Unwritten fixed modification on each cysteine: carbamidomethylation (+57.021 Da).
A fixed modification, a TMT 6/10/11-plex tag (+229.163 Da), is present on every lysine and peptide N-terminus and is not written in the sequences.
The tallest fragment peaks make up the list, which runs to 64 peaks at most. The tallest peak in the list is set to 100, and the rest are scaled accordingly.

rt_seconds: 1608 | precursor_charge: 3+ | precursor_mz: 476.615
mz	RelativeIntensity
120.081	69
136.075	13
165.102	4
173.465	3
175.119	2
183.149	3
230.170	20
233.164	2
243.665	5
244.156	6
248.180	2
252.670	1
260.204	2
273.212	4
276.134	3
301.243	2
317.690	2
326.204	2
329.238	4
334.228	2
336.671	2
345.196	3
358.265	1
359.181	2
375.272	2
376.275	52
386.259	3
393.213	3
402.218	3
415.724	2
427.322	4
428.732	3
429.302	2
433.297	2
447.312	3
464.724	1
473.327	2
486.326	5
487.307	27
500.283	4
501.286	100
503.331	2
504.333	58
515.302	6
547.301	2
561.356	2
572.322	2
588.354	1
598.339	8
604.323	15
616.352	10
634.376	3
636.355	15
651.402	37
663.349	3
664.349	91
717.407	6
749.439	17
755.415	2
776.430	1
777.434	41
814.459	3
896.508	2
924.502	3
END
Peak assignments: {"y1 +K": 376.275, "y2 +Q": 504.333, "y2 2+": 252.670, "y3 +F": 651.402, "y3 2+": 326.204, "b1 +V": 329.238, "b2 +G": 386.259, "b3 +D": 501.286, "b4 +Y": 664.349, "b5 +L": 777.434, "b6 +F": 924.502, "y2-H2O": 486.326, "y2-NH3": 487.307, "y2-NH3 2+": 244.156, "y3-NH3": 634.376, "y3-NH3 2+": 317.690, "a1": 301.243, "a2": 358.265, "a4": 636.355, "a5": 749.439, "a6": 896.508, "FQ internal": 276.134, "immonium F": 120.081, "immonium Y": 136.075, "cleaved tag": 230.170}
Likeliest peptide: VGDYLFQK - secure
Modified residues: only the fixed ones
Calculated mass: 1426.8226 Da
Backbone bonds with an ion: 7 of 7
Source protein: 4-aminobutyrate aminotransferase (CTHT_0025770, G0S677)
Organism: Chaetomium thermophilum
Precursor neutral mass: 1426.823 Da
Order taken from the database: none

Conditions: Taxon: Thermochaetoides thermophila. Sample details: strain: CGMCC 3.17990; material: mycelium; medium: CCM medium; time: 3 days growth; temperature: 30, 50 and 55 °C mixed in one TMT set; fraction: 15. Peptides were produced with trypsin as the protease. Acquisition details: instrument Q Exactive Plus, fragmentation HCD.